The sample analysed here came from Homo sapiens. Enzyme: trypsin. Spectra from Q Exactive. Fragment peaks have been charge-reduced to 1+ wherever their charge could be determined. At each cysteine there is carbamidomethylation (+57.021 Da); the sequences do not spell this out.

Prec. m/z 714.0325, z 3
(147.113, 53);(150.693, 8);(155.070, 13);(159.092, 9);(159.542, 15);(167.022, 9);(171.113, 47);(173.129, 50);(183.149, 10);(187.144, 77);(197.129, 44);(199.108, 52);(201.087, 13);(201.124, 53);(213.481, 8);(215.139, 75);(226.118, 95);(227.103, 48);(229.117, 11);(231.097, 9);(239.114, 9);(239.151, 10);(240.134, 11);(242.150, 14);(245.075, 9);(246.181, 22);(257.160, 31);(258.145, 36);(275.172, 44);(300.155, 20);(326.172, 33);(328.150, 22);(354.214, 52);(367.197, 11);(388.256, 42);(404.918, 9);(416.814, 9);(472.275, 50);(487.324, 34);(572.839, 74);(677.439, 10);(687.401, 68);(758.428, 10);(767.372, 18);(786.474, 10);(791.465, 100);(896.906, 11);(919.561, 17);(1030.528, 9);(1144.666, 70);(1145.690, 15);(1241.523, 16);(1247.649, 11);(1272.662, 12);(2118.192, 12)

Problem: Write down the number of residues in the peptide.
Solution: It has 19 residues.

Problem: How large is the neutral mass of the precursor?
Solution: The neutral mass is 2139.076 Da, from (m/z − 1.00728) × 3.

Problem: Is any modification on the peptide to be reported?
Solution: No.

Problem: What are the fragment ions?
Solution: 147.113 -> y1 +K | 275.172 -> y2 +Q | 388.256 -> y3 +L | 487.324 -> y4 +V | 687.401 -> y6 +AE | 786.474 -> y7 +V | 1030.528 -> y9 +DE | 1272.662 -> y11 +LE | 215.139 -> b2 +IT | 767.372 -> b7 | 257.160 -> y2-H2O | 258.145 -> y2-NH3 | 197.129 -> b2-H2O | 326.172 -> b3-H2O | 187.144 -> a2 | 300.155 -> int(EVA)

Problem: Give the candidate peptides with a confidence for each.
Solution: ITESQAHTLEDEVAEVLQK, probability 99%

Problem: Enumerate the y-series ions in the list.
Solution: y1, y2, y3, y4, y6, y7, y9 and y11.